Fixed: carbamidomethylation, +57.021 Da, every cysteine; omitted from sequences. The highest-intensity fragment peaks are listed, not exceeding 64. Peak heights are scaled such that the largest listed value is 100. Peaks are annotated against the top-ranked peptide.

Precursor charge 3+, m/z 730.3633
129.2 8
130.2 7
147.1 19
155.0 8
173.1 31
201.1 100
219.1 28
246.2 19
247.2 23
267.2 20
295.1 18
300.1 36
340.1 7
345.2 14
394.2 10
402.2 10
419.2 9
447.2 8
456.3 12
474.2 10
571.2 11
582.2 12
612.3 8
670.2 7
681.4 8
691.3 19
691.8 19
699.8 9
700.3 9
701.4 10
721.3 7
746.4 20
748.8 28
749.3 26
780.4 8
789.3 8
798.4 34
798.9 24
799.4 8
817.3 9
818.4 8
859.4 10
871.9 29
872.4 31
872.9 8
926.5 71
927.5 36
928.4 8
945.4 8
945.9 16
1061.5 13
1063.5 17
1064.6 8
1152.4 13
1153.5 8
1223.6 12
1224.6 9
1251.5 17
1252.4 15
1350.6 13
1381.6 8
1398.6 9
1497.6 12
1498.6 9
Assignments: 147.1 = y1 +K | 246.2 = y2 +V | 345.2 = y3 +V | 474.2 = y4 +E | 701.4 = y6 +NI | 926.5 = y8 +PQ | 1063.5 = y9 +H | 1223.6 = y10 +C | 612.3 = y10²⁺ | 1381.6 = y12 +SA | 691.3 = y12²⁺ | 748.8 = y13²⁺ +D | 798.4 = y14²⁺ +V | 872.4 = y15²⁺ +F | 945.9 = y16²⁺ +F | 201.1 = b2 +AE | 300.1 = b3 +V | 447.2 = b4 +F | 456.3 = y4-H2O | 789.3 = y14-H2O²⁺ | 173.1 = a2 | 419.2 = a4 | 780.4 = a7 | 927.5 = y8 13C | 1064.6 = y9 13C | 1224.6 = y10 13C
Rank 1: AEVFFVDSACHPQNIEVVK, confident, 99%
Mods: only the fixed ones
Elemental formula: C98H149N25O30S
Cleavages seen: 14 of 18
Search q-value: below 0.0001
Precursor neutral mass: 2188.068 Da

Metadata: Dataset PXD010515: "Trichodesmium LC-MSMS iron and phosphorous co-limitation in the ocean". This one is from Trichodesmium erythraeum IMS101. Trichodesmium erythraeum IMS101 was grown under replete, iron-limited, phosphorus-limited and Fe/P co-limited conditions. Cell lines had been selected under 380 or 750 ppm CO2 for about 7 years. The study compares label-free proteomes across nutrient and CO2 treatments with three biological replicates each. Recorded for this sample: strain: IMS101. Enzyme used for proteolysis: trypsin. The mass spectrometer used for acquisition was Orbitrap Fusion. MS2 resolution: low (0.5 m/z tolerance).